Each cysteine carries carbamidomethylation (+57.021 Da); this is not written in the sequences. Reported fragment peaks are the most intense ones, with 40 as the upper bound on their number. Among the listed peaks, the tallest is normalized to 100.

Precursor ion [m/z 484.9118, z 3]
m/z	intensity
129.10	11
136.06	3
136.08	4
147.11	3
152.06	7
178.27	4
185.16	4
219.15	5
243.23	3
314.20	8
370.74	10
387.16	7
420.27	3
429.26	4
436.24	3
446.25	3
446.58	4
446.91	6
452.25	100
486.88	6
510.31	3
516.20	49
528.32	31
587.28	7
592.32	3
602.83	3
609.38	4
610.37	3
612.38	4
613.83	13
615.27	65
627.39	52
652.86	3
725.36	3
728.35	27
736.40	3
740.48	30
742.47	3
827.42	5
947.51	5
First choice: RDDEVLVVRGS(ph)K
Est. probability: 0.99
Chemical formula: C57H102N19O23P; Error: +0.1 ppm; Matched intensity: 81%; Measured neutral mass: 1451.714 Da; Residues the ladder does not order: R1-D3, V8-S11
Fragment assignments: 452.25 parent-H3PO4+++ | 615.27 b5 | 627.39 y6-H3PO4 | 516.20 b4 | 528.32 y5-H3PO4 | 740.48 y7-H3PO4 | 728.35 b6 | 129.10 y1-H2O | 370.74 y7-H3PO4++ | 314.20 y6-H3PO4++ | 587.28 a5 | 387.16 b3 | 827.42 b7 | 429.26 y4-H3PO4 | 420.27 y8-H3PO4++ | 147.11 y1 | 725.36 y6

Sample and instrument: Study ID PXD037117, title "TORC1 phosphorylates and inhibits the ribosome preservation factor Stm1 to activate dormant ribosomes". Organisms in this study: Saccharomyces cerevisiae and Homo sapiens. The sample: extract: phosphopeptides (Fe(III)-IMAC enrichment). The spectra were recorded on Orbitrap Fusion Lumos.